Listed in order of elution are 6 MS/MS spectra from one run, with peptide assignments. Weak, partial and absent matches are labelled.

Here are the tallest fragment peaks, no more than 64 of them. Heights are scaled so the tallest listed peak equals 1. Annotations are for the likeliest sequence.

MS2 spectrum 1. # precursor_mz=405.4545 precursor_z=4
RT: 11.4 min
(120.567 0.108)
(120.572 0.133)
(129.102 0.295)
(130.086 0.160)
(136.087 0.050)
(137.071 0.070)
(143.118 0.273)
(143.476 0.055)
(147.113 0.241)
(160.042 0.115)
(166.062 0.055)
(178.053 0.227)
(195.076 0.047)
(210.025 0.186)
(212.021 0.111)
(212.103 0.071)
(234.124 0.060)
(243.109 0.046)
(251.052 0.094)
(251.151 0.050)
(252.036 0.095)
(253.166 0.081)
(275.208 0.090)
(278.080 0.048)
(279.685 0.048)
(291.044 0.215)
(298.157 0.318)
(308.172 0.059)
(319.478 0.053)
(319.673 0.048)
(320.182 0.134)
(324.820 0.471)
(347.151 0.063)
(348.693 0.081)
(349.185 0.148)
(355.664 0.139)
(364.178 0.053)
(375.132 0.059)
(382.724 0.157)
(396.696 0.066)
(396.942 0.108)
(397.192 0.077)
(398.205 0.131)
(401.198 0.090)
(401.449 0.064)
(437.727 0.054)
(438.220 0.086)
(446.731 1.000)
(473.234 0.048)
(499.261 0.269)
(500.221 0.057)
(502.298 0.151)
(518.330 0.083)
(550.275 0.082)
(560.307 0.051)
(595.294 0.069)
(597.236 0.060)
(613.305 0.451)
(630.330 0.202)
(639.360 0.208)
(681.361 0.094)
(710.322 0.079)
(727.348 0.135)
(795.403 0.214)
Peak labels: y1 +K (147.113); y2 +K (275.208); y5 +SGV (518.330); y6 +M[Dioxidation] (681.361); y7 +N (795.403); y7++ (398.205); y8++ +P (446.731); y8+++ (298.157); b4 (499.261); b5 +N (613.305); b6 +N (727.348); b6++ (364.178); y1-H2O (129.102); y1-NH3 (130.086); y8-H2O++ (437.727); y8-NH3++ (438.220); b2-NH3 (253.166); b5-H2O (595.294); b6-NH3 (710.322); b6-NH3++ (355.664); precursor-NH3++++ (401.198); int NP (212.103); int NM[Dioxidation] (278.080); int PNM[Dioxidation] (375.132); int RNDN (500.221); precursor-NH3++++ 13C (401.449)
Leading candidate: IRNDNNPNM[Dioxidation]SGVKK
P(correct): 90%
Calculated mass: 1617.7893 Da
Residues the ladder does not order: I1-D4, S10-V12

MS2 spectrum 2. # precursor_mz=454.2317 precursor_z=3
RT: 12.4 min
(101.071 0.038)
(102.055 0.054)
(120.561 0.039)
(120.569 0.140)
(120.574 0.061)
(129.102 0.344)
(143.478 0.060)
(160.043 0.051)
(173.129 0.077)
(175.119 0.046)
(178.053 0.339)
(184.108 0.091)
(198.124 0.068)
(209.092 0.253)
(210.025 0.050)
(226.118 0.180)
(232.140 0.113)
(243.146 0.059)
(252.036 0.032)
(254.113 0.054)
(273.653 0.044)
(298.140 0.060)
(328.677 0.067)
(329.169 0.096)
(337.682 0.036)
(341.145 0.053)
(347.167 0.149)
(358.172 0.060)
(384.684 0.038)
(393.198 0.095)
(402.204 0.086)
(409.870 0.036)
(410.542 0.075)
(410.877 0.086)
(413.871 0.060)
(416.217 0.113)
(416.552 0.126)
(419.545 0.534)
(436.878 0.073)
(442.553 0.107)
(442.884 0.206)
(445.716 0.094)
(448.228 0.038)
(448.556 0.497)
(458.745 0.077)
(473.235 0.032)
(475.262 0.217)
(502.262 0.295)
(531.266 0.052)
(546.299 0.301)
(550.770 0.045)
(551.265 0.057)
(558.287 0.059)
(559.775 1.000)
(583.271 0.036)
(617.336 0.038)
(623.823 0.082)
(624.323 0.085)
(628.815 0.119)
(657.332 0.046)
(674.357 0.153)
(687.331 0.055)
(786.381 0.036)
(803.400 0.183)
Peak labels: y1 +R (175.119); y2 +D[Carbamidomethyl] (347.167); y3 +K (475.262); y4 +A (546.299); y4++ (273.653); y5 +Q (674.357); y5++ (337.682); y6 +E (803.400); y6++ (402.204); y7++ +I (458.745); y8++ +S (502.262); y9++ +D (559.775); y10++ +K (623.823); y10+++ (416.217); b2 +NK (243.146); b3 +D (358.172); b5 +SI (558.287); b6 +E (687.331); y5-NH3 (657.332); y5-H2O++ (328.677); y5-NH3++ (329.169); y6-NH3 (786.381); y6-H2O++ (393.198); y9-H2O++ (550.770); y9-NH3++ (551.265); b2-NH3 (226.118); b3-NH3 (341.145); precursor-H2O+++ (448.228); precursor-NH3+++ (448.556); immonium Q (101.071); immonium E (102.055); y10+++ 13C (416.552); y10++ 13C (624.323)
Leading candidate: NKDSIEQAKD[Carbamidomethyl]R
P(correct): 65%
Other possibilities: NKDSIEQAK[Carbamidomethyl]DR (prob. 5%)

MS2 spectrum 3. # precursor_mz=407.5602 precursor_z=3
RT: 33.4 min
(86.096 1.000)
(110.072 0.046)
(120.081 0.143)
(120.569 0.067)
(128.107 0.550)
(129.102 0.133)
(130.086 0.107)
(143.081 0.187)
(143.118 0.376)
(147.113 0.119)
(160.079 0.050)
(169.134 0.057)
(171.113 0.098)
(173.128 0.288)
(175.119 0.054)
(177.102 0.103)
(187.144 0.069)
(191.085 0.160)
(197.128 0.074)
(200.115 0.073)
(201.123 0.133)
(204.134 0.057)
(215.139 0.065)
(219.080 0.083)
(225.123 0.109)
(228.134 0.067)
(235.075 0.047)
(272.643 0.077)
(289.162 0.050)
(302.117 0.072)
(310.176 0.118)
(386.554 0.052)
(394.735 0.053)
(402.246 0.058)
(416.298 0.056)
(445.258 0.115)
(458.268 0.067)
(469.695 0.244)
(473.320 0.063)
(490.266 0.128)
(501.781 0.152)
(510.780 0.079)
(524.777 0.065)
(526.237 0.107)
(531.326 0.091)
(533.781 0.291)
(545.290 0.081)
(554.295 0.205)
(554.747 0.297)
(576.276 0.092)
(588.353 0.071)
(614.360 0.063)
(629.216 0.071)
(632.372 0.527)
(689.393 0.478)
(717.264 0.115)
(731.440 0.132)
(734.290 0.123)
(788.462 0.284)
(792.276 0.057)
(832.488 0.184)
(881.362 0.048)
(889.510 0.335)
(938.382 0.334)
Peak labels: y1 +K (147.113); y3 +RI (416.298); y5 +TD[Carbamidomethyl] (689.393); y6 +V (788.462); y6++ (394.735); y7 +T (889.510); y7++ (445.258); y8++ +M (510.780); y9++ +S (554.295); b2 +IS (201.123); y1-H2O (129.102); y1-NH3 (130.086); y9-H2O++ (545.290); a2 (173.128); immonium L/I (86.096)
Leading candidate: ISMTVTD[Carbamidomethyl]RIK
P(correct): 50%

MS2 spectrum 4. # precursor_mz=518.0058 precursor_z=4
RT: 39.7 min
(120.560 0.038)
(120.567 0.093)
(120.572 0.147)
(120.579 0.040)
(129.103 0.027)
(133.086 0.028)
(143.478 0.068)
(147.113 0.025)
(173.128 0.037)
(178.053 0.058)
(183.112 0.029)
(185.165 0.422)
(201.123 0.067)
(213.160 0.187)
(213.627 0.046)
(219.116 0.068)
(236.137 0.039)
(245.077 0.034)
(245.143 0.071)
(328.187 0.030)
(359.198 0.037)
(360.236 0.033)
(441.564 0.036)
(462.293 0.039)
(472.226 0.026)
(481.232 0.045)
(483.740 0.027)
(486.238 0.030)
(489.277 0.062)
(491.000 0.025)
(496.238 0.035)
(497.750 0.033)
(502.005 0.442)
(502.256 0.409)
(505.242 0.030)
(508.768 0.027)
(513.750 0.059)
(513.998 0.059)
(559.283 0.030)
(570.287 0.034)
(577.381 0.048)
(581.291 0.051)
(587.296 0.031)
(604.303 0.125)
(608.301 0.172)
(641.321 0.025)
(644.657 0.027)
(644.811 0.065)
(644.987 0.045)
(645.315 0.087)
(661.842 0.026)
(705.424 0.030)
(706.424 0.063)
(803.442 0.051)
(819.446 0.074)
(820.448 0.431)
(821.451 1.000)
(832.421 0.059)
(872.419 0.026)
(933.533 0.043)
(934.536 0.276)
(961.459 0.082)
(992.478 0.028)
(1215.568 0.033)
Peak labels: y2 +K[Carbamidomethyl]R (360.236); y3 +E (489.277); y3++ (245.143); y4 +D (604.303); y5++ +L (359.198); y6 +D (832.421); y7 +E (961.459); y7++ (481.232); y9++ +TV (581.291); y13+++ (570.287); y14+++ +N (608.301); y15+++ +V (641.321); b8++ (505.242); y3-H2O++ (236.137); y7-H2O++ (472.226); b2-CH4SO (183.112); b8-H2O++ (496.238); a2 (219.116); precursor-CH4SO++++ (502.005); precursor-NH3++++ (513.750); precursor-CH4SO++++ 13C (502.256); precursor-NH3++++ 13C (513.998)
Leading candidate: M[Oxidation]VNYREVTVEDLDEK[Carbamidomethyl]R
P(correct): 70%

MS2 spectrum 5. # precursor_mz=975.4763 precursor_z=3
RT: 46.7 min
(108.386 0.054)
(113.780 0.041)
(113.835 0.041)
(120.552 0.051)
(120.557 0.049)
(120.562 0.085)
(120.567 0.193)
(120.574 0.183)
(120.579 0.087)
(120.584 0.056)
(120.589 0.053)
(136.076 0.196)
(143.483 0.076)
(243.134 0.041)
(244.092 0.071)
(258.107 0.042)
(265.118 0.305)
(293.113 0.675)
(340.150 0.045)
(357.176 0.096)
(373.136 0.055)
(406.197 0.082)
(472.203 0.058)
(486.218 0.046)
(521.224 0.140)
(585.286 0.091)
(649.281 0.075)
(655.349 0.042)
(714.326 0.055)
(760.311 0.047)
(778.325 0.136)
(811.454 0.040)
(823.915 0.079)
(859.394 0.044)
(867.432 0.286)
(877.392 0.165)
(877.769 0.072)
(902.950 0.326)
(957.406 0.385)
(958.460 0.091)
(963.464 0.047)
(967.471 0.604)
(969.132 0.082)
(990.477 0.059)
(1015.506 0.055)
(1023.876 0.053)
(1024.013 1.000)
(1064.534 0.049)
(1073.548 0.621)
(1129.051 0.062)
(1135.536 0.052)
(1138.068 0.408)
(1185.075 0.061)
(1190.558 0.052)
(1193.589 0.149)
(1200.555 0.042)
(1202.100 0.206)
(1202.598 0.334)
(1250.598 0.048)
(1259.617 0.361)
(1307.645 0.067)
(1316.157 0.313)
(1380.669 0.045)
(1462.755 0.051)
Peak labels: y6 (655.349); y7 +R (811.454); y14++ (823.915); y15++ +S (867.432); y16++ +A (902.950); y17++ +E (967.471); y18++ +I (1024.013); y19++ +V (1073.548); y20++ +E (1138.068); y21++ +Q (1202.100); y22++ +D (1259.617); y23++ +L (1316.157); y23+++ (877.769); y24++ +E (1380.669); b2 +YE (293.113); b3 +L (406.197); b4 +D (521.224); b5 +Q (649.281); b6 +E (778.325); b7 +V (877.392); b8 +I (990.477); b10 +EA (1190.558); y17-H2O++ (958.460); y18-NH3++ (1015.506); y19-H2O++ (1064.534); y21-NH3++ (1193.589); y22-H2O++ (1250.598); y23-NH3++ (1307.645); b6-H2O (760.311); a2 (265.118); precursor-H2O+++ (969.132); int EL (243.134); int DQ (244.092); int QE (258.107); int LDQ (357.176); int DQE (373.136); int DQEV (472.203); int ELDQ (486.218); int YRHQ (585.286); immonium Y (136.076); y21++ 13C (1202.598)
Leading candidate: YELDQEVIEASNTQEVTYRHQATAK at M+1
P(correct): 99%
Calculated mass: 2922.3995 Da
Residues the ladder does not order: N12-Y18, H20-K25

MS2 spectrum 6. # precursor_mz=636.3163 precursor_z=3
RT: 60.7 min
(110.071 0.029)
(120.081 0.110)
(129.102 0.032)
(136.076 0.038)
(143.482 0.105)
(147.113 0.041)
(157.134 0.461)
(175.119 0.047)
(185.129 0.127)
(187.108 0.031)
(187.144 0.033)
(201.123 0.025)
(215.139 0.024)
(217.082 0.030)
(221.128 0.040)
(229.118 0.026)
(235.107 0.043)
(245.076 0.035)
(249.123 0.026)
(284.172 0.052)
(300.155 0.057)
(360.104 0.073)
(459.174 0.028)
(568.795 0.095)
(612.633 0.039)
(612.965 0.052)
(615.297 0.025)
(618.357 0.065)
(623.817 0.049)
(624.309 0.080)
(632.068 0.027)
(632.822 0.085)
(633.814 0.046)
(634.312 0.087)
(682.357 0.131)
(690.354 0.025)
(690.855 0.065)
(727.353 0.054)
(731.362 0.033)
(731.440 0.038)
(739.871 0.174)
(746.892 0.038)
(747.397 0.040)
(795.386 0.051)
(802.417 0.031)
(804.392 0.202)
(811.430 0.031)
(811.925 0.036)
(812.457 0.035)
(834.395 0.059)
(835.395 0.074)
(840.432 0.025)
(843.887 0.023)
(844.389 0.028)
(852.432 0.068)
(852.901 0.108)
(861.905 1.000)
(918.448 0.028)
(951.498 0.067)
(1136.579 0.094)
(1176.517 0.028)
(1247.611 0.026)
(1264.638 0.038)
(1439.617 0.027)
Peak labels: y1 +K (147.113); y2 +H (284.172); y7 (852.432); y8 +V (951.498); y10 +GQ (1136.579); y10++ (568.795); y11 +Q (1264.638); y11++ (632.822); y12++ +V (682.357); y13++ +D (739.871); y14++ +E (804.392); y15++ +D (861.905); y16++ +L (918.448); y16+++ (612.633); b2 +AL (185.129); b3 +D (300.155); y1-H2O (129.102); y11-NH3 (1247.611); y11-H2O++ (623.817); y11-NH3++ (624.309); y13-NH3++ (731.362); y14-H2O++ (795.386); y15-H2O++ (852.901); a2 (157.134); int VS (187.108); int LD-CO (201.123); int SE (217.082); int LD (229.118); int DE (245.076); int DED (360.104); int DEDV (459.174); immonium H (110.071); y16+++ 13C (612.965)
Leading candidate: ALDEDVQGQVSESHKHK
P(correct): 99%
Calculated mass: 1905.9181 Da
Residues the ladder does not order: G8-Q9, S11-K15

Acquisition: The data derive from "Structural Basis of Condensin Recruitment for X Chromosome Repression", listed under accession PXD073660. The sample is from Caenorhabditis elegans. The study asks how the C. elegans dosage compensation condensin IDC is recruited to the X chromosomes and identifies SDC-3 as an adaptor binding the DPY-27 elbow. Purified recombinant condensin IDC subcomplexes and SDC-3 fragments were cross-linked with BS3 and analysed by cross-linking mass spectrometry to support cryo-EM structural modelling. The proteins had been digested by trypsin. The measurements were made on Orbitrap Ascend.